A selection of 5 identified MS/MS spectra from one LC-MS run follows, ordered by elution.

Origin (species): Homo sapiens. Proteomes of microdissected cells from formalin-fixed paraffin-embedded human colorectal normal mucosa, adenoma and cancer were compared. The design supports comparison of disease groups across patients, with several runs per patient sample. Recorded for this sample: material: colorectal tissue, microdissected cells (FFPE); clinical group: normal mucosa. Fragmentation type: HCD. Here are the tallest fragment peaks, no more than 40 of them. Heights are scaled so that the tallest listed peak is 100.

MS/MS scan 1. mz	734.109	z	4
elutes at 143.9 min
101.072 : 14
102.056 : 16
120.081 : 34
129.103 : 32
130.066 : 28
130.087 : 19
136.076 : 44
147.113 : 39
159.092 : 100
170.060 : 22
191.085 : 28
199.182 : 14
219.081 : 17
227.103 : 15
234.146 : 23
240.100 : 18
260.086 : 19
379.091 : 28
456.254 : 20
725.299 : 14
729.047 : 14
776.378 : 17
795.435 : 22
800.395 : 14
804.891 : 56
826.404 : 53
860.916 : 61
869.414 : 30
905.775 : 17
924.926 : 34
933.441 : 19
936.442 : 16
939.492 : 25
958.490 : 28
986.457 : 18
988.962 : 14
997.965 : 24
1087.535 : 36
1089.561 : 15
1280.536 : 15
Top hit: M[Oxidation]APRAPWIEQEGPEYWDRETQISK
Probability: 0.90
Modified residues: oxidation on M1; Elemental formula: C130H193N35O41S
Peak assignments:
  147.113 y1
  234.146 y2
  776.378 y12++
  869.414 y14++
  933.441 y15++
  997.965 y16++
  905.775 y22+++
  219.081 b2
  826.404 b7
  939.492 b8
  129.103 y1-H2O
  130.087 y1-NH3
  958.490 y8-H2O
  924.926 y15-NH3++
  988.962 y16-H2O++
  191.085 a2
  227.103 int(PE)
  101.072 imm. Q
  102.056 imm. E
  136.076 imm. Y
  159.092 imm. W

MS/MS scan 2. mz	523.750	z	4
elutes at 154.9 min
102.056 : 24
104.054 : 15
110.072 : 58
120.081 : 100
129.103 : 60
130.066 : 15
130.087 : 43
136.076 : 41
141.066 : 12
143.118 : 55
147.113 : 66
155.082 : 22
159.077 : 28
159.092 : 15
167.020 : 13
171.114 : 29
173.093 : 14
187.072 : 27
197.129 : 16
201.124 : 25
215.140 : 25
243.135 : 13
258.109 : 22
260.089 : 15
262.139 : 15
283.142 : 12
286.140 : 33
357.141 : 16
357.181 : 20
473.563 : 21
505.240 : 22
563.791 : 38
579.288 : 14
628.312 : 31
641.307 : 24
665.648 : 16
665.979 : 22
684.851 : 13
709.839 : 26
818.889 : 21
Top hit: PGSDVAFHFNPRFDGWDK
Probability: 0.99
Modified residues: none; Elemental formula: C97H130N26O27; Taxon: Homo sapiens
Peak assignments:
  147.113 y1
  262.139 y2
  505.240 y4
  641.307 y10++
  709.839 y11++
  473.563 y11+++
  818.889 y13++
  579.288 y14+++
  665.648 y17+++
  155.082 b2
  357.141 b4
  129.103 y1-H2O
  130.087 y1-NH3
  143.118 int(VA-CO)
  171.114 int(VA)
  260.089 int(GSD)
  286.140 int(DVA)
  110.072 imm. H
  120.081 imm. F
  159.092 imm. W
  665.979 y17+++ iso1

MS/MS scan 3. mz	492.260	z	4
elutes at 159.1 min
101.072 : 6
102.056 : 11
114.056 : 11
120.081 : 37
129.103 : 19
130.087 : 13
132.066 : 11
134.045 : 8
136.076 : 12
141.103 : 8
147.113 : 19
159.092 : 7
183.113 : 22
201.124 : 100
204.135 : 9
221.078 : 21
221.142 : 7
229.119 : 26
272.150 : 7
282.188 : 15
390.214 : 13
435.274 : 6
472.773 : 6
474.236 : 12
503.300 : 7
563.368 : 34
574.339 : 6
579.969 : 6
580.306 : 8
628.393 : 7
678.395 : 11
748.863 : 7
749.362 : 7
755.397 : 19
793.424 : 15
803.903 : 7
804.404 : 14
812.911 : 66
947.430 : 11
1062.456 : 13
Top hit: LDIDNTRMTLDDFRIK
Probability: 0.90
Modified residues: none; Elemental formula: C84H140N24O28S; Taxon: Homo sapiens
Peak assignments:
  147.113 y1
  563.368 y4
  282.188 y4++
  678.395 y5
  793.424 y6
  755.397 y12++
  812.911 y13++
  579.969 y14+++
  229.119 b2
  129.103 y1-H2O
  130.087 y1-NH3
  803.903 y13-H2O++
  804.404 y13-NH3++
  201.124 a2
  120.081 imm. F
  580.306 y14+++ iso1

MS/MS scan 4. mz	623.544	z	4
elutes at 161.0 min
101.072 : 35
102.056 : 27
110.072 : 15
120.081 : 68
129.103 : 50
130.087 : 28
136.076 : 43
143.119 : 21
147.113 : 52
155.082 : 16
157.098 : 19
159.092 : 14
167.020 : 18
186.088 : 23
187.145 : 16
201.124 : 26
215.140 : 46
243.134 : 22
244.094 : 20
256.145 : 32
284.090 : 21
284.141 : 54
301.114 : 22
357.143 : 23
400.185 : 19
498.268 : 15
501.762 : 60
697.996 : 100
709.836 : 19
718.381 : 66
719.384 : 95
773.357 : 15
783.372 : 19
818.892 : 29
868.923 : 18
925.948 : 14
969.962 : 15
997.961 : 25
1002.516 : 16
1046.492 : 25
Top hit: VGQDPGSDVAFHFNPRFDGWDK
Probability: 0.90
Modified residues: none; Elemental formula: C113H155N31O34; Taxon: Homo sapiens
Peak assignments:
  147.113 y1
  709.836 y11++
  783.372 y12++
  818.892 y13++
  997.961 y17++
  1046.492 y18++
  697.996 y18+++
  157.098 b2
  400.185 b4
  130.087 y1-NH3
  129.103 a2
  301.114 int(GQD)
  357.143 int(DPGS)
  101.072 imm. Q
  110.072 imm. H
  120.081 imm. F
  159.092 imm. W

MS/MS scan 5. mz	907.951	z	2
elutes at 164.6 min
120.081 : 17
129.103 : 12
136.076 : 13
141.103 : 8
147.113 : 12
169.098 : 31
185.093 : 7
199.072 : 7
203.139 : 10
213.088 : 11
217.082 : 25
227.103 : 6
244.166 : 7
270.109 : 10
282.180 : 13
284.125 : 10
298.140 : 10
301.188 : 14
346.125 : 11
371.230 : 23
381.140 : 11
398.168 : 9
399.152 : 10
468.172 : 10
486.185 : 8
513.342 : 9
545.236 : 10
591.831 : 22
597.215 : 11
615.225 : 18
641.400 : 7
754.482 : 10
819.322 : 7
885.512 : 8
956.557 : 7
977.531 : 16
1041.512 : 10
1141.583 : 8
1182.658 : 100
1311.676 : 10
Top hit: SEEGTEPEAMLQVLGPK
Probability: 0.99
Modified residues: none; Elemental formula: C77H127N19O29S; Taxon: Homo sapiens
Peak assignments:
  147.113 y1
  244.166 y2
  301.188 y3
  513.342 y5
  641.400 y6
  754.482 y7
  956.557 y9
  1182.658 y11
  591.831 y11++
  217.082 b2
  346.125 b3
  129.103 y1-H2O
  199.072 b2-H2O
  486.185 b5-H2O
  615.225 b6-H2O
  227.103 int(EP)
  298.140 int(PEA)